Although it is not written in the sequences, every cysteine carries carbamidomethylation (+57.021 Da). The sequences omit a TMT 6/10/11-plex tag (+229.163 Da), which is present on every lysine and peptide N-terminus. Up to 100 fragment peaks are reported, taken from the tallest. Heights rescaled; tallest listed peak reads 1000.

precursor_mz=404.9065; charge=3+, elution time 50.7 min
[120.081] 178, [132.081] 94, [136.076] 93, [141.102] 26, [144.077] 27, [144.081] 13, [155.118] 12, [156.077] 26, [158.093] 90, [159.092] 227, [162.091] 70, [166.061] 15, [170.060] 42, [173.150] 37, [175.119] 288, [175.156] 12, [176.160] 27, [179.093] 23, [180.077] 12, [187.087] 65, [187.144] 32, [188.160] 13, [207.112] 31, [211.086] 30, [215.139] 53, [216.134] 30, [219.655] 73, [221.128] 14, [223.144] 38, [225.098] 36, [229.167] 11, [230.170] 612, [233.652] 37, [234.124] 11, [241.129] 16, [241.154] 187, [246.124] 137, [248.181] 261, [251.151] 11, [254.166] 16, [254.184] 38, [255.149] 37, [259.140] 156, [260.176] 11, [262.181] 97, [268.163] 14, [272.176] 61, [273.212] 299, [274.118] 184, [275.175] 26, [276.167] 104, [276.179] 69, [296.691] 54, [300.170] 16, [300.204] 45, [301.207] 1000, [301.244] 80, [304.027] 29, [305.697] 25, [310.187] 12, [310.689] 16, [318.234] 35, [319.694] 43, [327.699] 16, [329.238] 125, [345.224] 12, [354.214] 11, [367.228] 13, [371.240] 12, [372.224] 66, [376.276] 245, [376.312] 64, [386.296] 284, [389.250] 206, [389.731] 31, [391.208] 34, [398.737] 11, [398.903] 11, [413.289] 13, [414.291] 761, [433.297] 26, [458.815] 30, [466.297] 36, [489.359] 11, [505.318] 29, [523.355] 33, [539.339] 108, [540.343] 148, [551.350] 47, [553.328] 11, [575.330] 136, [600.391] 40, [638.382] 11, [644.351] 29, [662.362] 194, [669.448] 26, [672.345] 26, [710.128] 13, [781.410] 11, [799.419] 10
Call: AIHSWLTR (very strong)
Elemental formula: C53[13C]4H90N15[15N]O13; Calculated mass: 1211.6978 Da; Error: -0.1 ppm; Matched intensity: 63%; Bonds covered: 7 of 7; Protein: Proteasome subunit beta type-4 (Psmb4, P99026); Protein positions: 132-139; Measured neutral mass: 1211.698 Da
Fragment ions: y1 175.119, y2 276.167, y3 389.250, y4 575.330, y5 662.362, y6 799.419, b1 301.207, b2 414.291, b3 551.350, b3++ 276.179, b4 638.382, b4++ 319.694, y1-NH3 158.093, y2-NH3 259.140, y3-H2O 371.240, y3-NH3 372.224, y5-H2O 644.351, y6-H2O 781.410, y6-H2O++ 391.208, b4-H2O++ 310.689, a1 273.212, a2 386.296, a3 523.355, parent-H2O+++ 398.903, int. LT-CO 187.144, int. LT 215.139, int. HS 225.098, int. SW-CO 246.124, int. IH 251.151, int. WL-CO 272.176, int. SW 274.118, int. WL 300.170, W immonium 159.092, cleaved tag 230.170

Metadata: The biological material was derived from Mus musculus. Recorded for this sample: material: liver. Digestion: trypsin. Instrument | Q Exactive HF.